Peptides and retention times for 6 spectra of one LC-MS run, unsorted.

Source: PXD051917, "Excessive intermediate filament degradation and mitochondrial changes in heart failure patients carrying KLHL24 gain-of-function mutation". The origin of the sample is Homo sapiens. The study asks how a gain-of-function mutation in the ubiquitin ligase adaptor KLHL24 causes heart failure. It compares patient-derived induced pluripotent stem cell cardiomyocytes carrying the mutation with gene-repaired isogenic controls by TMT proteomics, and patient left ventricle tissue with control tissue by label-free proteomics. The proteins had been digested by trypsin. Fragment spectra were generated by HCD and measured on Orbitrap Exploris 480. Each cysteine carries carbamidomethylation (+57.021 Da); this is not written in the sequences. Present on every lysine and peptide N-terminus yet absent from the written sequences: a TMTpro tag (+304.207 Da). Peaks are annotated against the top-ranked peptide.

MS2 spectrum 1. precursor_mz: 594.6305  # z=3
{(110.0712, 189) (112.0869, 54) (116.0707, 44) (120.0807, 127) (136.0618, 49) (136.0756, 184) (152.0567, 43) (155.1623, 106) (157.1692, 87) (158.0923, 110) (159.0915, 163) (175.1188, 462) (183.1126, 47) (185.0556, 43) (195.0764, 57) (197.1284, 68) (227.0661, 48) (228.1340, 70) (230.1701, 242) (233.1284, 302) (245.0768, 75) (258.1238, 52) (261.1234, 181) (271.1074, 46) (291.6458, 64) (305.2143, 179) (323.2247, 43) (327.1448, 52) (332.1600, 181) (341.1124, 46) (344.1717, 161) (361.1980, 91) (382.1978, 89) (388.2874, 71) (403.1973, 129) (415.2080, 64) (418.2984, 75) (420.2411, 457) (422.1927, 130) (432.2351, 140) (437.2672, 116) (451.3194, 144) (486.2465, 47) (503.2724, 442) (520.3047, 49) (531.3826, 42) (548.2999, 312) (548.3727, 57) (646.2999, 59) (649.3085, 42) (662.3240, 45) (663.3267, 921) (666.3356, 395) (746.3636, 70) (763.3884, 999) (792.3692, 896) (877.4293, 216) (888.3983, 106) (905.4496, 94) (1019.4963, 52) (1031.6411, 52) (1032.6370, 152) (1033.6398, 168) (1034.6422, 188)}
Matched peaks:
175.1188 → y1
361.1980 → y2
432.2351 → y3
503.2724 → y4
666.3356 → y5
763.3884 → y6
382.1978 → y6++
877.4293 → y7
420.2411 → b1
548.2999 → b2
663.3267 → b3
792.3692 → b4
905.4496 → b5
1019.4963 → b6
158.0923 → y1-NH3
344.1717 → y2-NH3
415.2080 → y3-NH3
486.2465 → y4-NH3
649.3085 → y5-NH3
746.3636 → y6-NH3
646.2999 → b3-NH3
520.3047 → a2
227.0661 → int. DE-H2O
228.1340 → int. LN
233.1284 → int. PY-CO
245.0768 → int. DE
258.1238 → int. AW
261.1234 → int. PY
332.1600 → int. PYA
403.1973 → int. PYAA
112.0869 → immonium R-NH3
136.0756 → immonium Y
159.0915 → immonium W
305.2143 → cleaved tag
Ranked matches: {"DQDELNPYAAWR": 0.99}
Eluted at 92.4 min

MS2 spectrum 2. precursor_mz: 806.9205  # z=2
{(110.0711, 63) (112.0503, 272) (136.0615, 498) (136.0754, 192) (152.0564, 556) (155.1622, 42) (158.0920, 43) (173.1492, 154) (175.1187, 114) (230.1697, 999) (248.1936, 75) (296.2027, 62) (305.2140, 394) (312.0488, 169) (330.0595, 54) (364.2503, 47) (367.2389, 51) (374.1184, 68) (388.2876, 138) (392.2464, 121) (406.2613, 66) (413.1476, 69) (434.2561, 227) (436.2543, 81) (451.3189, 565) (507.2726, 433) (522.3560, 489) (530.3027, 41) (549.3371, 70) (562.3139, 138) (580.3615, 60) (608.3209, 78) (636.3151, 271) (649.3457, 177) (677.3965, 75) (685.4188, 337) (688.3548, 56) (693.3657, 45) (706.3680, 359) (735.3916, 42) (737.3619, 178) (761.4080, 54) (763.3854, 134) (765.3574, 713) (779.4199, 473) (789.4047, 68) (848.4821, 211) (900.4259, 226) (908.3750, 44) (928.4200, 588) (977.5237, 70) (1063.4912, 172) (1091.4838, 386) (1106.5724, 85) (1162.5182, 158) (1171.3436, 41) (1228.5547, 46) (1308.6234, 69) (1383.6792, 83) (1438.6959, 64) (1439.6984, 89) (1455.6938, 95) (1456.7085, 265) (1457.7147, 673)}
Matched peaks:
451.3189 → y1
522.3560 → y2
685.4188 → y3
848.4821 → y4
977.5237 → y5
1106.5724 → y6
392.2464 → b1
507.2726 → b2
636.3151 → b3
765.3574 → b4
928.4200 → b5
1091.4838 → b6
1162.5182 → b7
364.2503 → a1
608.3209 → a3
737.3619 → a4
900.4259 → a5
1063.4912 → a6
374.1184 → int. DEE
136.0754 → immonium Y
305.2140 → cleaved tag
Ranked matches: {"SDEEYYAK": 0.99}
Eluted at 68.5 min

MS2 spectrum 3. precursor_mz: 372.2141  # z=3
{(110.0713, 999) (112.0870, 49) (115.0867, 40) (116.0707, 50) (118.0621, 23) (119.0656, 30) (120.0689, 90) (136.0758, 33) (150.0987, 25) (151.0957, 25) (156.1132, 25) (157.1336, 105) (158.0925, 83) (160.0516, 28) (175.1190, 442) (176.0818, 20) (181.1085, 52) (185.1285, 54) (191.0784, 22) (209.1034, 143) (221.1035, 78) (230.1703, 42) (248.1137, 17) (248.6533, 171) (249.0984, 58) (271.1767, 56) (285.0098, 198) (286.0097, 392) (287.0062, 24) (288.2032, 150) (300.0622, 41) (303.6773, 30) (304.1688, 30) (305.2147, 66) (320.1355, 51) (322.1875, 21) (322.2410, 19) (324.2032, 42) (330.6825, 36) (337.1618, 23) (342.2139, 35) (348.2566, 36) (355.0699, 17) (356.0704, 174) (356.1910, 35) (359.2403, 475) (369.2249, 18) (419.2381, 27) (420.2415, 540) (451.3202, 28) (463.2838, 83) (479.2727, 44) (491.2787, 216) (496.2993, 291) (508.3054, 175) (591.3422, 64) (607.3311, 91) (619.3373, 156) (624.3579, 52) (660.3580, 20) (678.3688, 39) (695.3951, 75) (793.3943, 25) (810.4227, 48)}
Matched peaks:
175.1190 → y1
288.2032 → y2
359.2403 → y3
496.2993 → y4
248.6533 → y4++
624.3579 → y5
695.3951 → y6
420.2415 → b1
491.2787 → b2
619.3373 → b3
158.0925 → y1-NH3
271.1767 → y2-NH3
342.2139 → y3-NH3
479.2727 → y4-NH3
607.3311 → y5-NH3
304.1688 → y5-NH3++
678.3688 → y6-NH3
463.2838 → a2
591.3422 → a3
157.1336 → int. AL-CO
181.1085 → int. HA-CO
185.1285 → int. AL
209.1034 → int. HA
322.1875 → int. HAL
337.1618 → int. AQH
110.0713 → immonium H
112.0870 → immonium R-NH3
305.2147 → cleaved tag
Ranked matches: {"DAQHALR": 0.99}
Eluted at 40.9 min

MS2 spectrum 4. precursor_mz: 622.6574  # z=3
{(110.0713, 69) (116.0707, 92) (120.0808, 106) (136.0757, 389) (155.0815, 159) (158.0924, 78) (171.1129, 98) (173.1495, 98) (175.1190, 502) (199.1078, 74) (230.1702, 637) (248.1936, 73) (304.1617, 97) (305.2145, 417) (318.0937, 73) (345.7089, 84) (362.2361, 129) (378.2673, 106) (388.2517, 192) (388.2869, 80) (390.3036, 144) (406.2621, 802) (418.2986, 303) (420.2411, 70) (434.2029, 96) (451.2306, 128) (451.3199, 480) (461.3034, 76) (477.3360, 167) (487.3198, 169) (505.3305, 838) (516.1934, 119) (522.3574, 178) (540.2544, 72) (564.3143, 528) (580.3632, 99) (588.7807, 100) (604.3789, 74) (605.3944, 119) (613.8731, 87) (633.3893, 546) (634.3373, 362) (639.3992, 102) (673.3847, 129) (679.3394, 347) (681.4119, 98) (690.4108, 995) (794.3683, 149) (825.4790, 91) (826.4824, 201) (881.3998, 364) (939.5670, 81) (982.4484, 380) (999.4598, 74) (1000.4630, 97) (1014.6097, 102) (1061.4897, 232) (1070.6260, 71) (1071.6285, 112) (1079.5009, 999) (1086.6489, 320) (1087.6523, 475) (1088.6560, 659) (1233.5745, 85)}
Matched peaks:
175.1190 → y1
304.1617 → y2
451.2306 → y3
564.3143 → y4
679.3394 → y5
794.3683 → y6
881.3998 → y7
982.4484 → y8
1079.5009 → y9
540.2544 → y9++
588.7807 → y10++
1233.5745 → y11
406.2621 → b1
505.3305 → b2
633.3893 → b3
690.4108 → b4
158.0924 → y1-NH3
434.2029 → y3-NH3
1061.4897 → y9-H2O
487.3198 → b2-H2O
673.3847 → b4-NH3
378.2673 → a1
477.3360 → a2
605.3944 → a3
155.0815 → int. GP
171.1129 → int. PT-CO
199.1078 → int. PT
318.0937 → int. SDD
516.1934 → int. PTSDD
120.0808 → immonium F
305.2145 → cleaved tag
Ranked matches: {"TVQGPPTSDDIFER": 0.99}
Eluted at 87.1 min

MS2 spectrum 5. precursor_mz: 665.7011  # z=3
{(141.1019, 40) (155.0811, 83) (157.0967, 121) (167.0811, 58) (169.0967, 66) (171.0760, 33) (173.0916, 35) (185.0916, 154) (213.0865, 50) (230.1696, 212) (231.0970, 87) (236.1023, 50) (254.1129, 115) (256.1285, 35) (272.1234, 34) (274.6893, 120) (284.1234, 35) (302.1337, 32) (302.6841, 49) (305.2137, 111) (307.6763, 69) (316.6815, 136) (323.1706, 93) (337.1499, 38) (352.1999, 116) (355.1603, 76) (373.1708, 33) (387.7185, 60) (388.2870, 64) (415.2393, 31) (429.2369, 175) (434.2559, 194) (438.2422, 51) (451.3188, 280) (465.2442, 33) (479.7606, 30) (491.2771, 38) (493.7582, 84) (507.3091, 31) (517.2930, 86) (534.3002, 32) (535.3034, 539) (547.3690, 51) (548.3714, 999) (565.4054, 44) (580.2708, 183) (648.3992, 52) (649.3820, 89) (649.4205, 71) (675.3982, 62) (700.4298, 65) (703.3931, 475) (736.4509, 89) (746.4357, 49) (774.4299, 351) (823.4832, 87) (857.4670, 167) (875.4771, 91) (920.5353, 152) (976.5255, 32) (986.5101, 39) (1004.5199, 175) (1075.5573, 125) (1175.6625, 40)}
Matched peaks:
451.3188 → y1
548.3714 → y2
274.6893 → y2++
649.4205 → y3
736.4509 → y4
823.4832 → y5
920.5353 → y6
434.2559 → b1
535.3034 → b2
703.3931 → b4
774.4299 → b5
875.4771 → b6
1004.5199 → b7
1075.5573 → b8
517.2930 → b2-H2O
857.4670 → b6-H2O
986.5101 → b7-H2O
507.3091 → a2
675.3982 → a4
746.4357 → a5
976.5255 → a7
141.1019 → int. PA-CO
155.0811 → int. AT-H2O
157.0967 → int. PS-CO
167.0811 → int. PS-H2O
169.0967 → int. PA
173.0916 → int. AT
185.0916 → int. PS
213.0865 → int. TE-H2O
231.0970 → int. TE
254.1129 → int. PSS-H2O
256.1285 → int. APS
272.1234 → int. PSS
284.1234 → int. ATE-H2O
302.1337 → int. ATE
373.1708 → int. AATE
305.2137 → cleaved tag
Ranked matches: {"ETPAATEAPSSTPK": 0.99}
Eluted at 65.5 min

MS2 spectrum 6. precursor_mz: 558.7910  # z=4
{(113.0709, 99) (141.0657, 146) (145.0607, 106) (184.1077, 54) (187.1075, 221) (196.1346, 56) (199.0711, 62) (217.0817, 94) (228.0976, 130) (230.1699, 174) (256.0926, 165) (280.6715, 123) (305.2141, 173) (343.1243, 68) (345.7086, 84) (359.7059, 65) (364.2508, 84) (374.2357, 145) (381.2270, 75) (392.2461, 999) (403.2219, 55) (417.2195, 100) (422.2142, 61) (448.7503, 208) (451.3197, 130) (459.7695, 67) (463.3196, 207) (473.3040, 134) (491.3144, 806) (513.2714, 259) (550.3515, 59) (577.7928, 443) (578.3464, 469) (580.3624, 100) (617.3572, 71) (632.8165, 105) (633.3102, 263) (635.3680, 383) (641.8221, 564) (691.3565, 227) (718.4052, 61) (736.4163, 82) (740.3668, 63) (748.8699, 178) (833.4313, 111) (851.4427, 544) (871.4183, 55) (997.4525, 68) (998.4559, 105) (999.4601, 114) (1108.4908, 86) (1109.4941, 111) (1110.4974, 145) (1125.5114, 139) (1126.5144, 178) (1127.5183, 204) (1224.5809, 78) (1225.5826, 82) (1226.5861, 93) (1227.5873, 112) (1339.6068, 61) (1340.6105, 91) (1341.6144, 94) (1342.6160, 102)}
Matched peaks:
451.3197 → y1
580.3624 → y2
448.7503 → y4++
513.2714 → y5++
577.7928 → y6++
641.8221 → y7++
691.3565 → y8++
748.8699 → y9++
871.4183 → y12++
392.2461 → b1
491.3144 → b2
578.3464 → b3
635.3680 → b4
736.4163 → b5
851.4427 → b6
632.8165 → y7-H2O++
633.3102 → y7-NH3++
473.3040 → b2-H2O
617.3572 → b4-H2O
718.4052 → b5-H2O
833.4313 → b6-H2O
364.2508 → a1
463.3196 → a2
550.3515 → a3
145.0607 → int. SG
187.1075 → int. VS
199.0711 → int. TD-H2O
217.0817 → int. TD
305.2141 → cleaved tag
Ranked matches: {"SVSGTDVQEECREK": 0.99}
Eluted at 59.2 min